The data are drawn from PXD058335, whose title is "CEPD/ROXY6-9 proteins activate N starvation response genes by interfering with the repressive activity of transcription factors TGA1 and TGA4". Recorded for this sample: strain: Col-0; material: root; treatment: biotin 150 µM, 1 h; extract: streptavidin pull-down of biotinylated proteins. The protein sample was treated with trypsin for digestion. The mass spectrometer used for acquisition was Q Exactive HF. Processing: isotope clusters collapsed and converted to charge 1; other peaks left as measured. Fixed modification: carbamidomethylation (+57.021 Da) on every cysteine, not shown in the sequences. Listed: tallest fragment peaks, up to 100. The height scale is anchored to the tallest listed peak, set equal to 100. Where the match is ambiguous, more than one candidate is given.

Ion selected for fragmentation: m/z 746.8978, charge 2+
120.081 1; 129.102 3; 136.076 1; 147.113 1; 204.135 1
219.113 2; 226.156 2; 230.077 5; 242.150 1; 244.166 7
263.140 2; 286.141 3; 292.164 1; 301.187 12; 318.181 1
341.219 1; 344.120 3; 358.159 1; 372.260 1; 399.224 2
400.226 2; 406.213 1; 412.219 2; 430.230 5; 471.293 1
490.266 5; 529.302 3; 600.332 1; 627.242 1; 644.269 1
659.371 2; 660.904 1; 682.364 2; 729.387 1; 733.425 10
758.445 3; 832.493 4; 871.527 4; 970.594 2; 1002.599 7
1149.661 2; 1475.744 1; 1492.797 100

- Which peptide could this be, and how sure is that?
  - DNNFGLVPTYKPK	99%

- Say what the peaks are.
  y1 +K (147.11), y2 +P (244.17), y3 +K (372.26), y6 +PTY (733.43), y7 +V (832.49), y9 +GL (1002.60), y10 +F (1149.66), b2 +DN (230.08), b3 +N (344.12), y1-H2O (129.10), y2-H2O (226.16), b6-NH3 (644.27), internal FGL (318.18), internal PTYK (490.27), imm. F (120.08), imm. Y (136.08)

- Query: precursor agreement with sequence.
  Calculation gives m/z 746.8934, hence an error of +5.9 ppm.

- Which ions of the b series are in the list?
  b2 and b3.

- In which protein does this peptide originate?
  Protein SOSEKI 3 (SOK3, Q8GYT8), residues 349 to 361 (shared; other genes: 2).